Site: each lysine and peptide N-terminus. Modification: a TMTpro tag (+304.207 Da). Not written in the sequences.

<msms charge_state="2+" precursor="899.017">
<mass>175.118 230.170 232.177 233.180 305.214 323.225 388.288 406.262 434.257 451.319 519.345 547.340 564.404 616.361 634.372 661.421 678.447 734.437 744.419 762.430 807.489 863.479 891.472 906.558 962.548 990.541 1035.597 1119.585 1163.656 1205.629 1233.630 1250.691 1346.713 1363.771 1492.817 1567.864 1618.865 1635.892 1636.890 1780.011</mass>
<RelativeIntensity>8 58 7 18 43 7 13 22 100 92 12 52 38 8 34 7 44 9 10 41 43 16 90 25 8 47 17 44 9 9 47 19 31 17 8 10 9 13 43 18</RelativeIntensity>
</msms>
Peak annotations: {"451.319": "y_1", "564.404": "y_2", "678.447": "y_3", "807.489": "y_4", "906.558": "y_5", "1035.597": "y_6", "1163.656": "y_7", "1250.691": "y_8", "1363.771": "y_9", "434.257": "b_1", "547.340": "b_2", "634.372": "b_3", "762.430": "b_4", "891.472": "b_5", "990.541": "b_6", "1119.585": "b_7", "1233.630": "b_8", "1346.713": "b_9", "661.421": "y_3-NH3", "616.361": "b_3-H2O", "744.419": "b_4-H2O", "406.262": "a_1", "519.345": "a_2", "734.437": "a_4", "863.479": "a_5", "962.548": "a_6", "1205.629": "a_8", "305.214": "whole tag"}
Suggested sequence: ELSQEVENLK
Estimated probability: 0.99
Molecular formula: C66[13C]14H135N15[15N]4O26
Calculated monoisotopic mass: 1796.0177 Da
Share of listed intensity explained: 81%
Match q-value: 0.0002
Source protein: Filamin A-interacting protein 1-like (Filip1l, Q6P6L0)
Taxon: Mus musculus
Precursor neutral mass: 1796.019 Da

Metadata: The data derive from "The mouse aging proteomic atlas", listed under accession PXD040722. Material from Mus musculus was analysed. The sample: strain: C57BL/6J; genotype: wild type; mixed in run: ages 6, 15, 24 and 30 months. Proteins were cut into peptides with trypsin. Run on Orbitrap Fusion Lumos.